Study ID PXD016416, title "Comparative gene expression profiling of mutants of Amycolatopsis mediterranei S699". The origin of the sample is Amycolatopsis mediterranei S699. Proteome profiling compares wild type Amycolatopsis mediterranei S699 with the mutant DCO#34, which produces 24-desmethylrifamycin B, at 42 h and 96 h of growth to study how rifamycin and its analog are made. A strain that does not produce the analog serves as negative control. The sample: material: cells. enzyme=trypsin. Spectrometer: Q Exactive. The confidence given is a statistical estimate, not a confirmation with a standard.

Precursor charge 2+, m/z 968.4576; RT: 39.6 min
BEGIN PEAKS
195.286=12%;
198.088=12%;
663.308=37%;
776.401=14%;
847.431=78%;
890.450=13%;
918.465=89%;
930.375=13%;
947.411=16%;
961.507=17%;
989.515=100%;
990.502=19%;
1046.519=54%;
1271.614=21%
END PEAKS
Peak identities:
- b5, 663.308
- b6, 776.401
- b7, 847.431
- b8, 918.465
- y10-NH3, 930.375
- y10, 947.411
- a9, 961.507
- b9, 989.515
- b10, 1046.519
- b12, 1271.614
Match: YRLDDIAAAGPQTSESGNA
Estimated confidence: 0.90
Could also be: none
Elemental formula: C80H126N24O32
Monoisotopic mass: 1934.8970 Da
Error: +1.9 ppm
Share of listed intensity explained: 89%
Bond coverage: 7 of 18
Protein: Pyruvate dehydrogenase E1 component (aceE, A0A9R0NTZ8)
Observed mass: 1934.901 Da